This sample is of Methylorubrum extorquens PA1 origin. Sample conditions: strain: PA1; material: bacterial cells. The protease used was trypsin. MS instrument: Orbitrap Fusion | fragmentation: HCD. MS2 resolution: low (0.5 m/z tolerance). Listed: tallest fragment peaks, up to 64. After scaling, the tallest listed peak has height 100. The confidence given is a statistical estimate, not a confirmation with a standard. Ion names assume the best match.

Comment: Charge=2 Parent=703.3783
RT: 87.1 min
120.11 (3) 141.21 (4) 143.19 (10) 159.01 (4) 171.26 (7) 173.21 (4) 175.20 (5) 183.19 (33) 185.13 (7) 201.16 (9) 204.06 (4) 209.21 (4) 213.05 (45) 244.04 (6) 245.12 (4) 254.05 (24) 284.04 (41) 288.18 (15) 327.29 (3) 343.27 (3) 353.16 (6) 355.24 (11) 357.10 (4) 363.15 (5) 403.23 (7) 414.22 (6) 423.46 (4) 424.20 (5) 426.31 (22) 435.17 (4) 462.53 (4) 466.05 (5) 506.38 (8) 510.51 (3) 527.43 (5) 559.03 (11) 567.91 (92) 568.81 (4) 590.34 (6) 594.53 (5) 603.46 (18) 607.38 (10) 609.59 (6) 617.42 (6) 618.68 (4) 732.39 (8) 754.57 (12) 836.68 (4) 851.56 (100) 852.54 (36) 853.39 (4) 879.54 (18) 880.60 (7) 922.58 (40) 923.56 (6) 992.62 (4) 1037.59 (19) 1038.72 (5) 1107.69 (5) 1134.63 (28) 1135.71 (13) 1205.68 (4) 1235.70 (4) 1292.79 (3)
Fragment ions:
  175.20 y1+
  506.38 y4+
  607.38 y5+
  754.57 y6+
  851.56 y7+
  426.31 y7++
  922.58 y8+
  1037.59 y9+
  1134.63 y10+
  567.91 y10++
  1205.68 y11+
  603.46 y11++
  1292.79 y12+
  201.16 b2+
  590.34 y5-NH3+
  559.03 y10-H2O++
  183.19 b2-H2O+
  173.21 a2+
  527.43 a6+
  120.11 immonium F
  852.54 y7+ iso1
  923.56 y8+ iso1
  1038.72 y9+ iso1
  1135.71 y10+ iso1
First choice: LSAPDAPFTALFR, 98%
Formula: C66H100N16O18; Calculated monoisotopic mass: 1404.7402 Da; Share of listed intensity explained: 60%; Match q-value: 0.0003; Taxon: Methylorubrum extorquens; Stretches of unproven order: A10-F12